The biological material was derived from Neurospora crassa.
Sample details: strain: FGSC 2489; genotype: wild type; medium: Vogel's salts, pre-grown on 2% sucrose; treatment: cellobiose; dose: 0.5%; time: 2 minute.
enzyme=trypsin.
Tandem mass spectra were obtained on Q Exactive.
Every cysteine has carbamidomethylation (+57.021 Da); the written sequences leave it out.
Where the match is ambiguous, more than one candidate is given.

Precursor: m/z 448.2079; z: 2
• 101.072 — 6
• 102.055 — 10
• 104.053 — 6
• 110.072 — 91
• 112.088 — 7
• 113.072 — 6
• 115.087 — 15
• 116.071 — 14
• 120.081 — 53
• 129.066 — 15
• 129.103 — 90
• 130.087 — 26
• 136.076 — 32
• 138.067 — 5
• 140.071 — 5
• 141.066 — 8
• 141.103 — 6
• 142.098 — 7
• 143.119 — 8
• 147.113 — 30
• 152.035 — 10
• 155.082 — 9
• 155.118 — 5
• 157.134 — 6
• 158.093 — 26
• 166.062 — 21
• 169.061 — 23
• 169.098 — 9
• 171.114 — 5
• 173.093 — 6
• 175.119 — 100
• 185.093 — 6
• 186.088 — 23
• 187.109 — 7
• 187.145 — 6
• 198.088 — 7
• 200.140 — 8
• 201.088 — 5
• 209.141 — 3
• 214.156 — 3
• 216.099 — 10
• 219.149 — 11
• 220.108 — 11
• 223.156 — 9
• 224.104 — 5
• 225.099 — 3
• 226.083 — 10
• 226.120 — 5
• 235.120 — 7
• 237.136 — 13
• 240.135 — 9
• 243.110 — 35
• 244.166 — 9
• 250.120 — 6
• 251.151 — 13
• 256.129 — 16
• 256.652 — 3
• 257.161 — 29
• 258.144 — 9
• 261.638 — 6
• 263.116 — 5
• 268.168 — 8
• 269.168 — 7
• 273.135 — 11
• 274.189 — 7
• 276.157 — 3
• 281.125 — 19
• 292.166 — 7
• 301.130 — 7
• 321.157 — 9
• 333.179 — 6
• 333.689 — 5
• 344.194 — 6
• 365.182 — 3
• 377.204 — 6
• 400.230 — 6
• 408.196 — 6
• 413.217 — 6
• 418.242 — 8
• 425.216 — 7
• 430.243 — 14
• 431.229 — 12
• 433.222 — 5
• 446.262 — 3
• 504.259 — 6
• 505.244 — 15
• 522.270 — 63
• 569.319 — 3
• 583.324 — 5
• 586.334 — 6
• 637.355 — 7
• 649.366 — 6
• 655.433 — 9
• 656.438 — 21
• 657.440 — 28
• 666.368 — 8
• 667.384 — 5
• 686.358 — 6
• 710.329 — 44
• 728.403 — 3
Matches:
* GQGMPSYR (0.99)
Share of listed intensity explained: 31%
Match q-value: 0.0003
Protein match: DnaJ family protein (NCU07414, Q7S1F9)
Organism: Neurospora crassa
Order taken from the database: G1-Q2, S6-Y7
Assignments: 101.07 -> imm(Q), 104.05 -> imm(M), 112.09 -> imm(R-NH3), 136.08 -> imm(Y), 158.09 -> a2, 169.06 -> b2-NH3, 175.12 -> y1, 186.09 -> b2, 225.10 -> b3-H2O, 226.08 -> b3-NH3, 243.11 -> b3, 261.64 -> y4++, 321.16 -> y2-NH3, 425.22 -> y3, 504.26 -> y4-H2O, 505.24 -> y4-NH3, 522.27 -> y4, 710.33 -> y6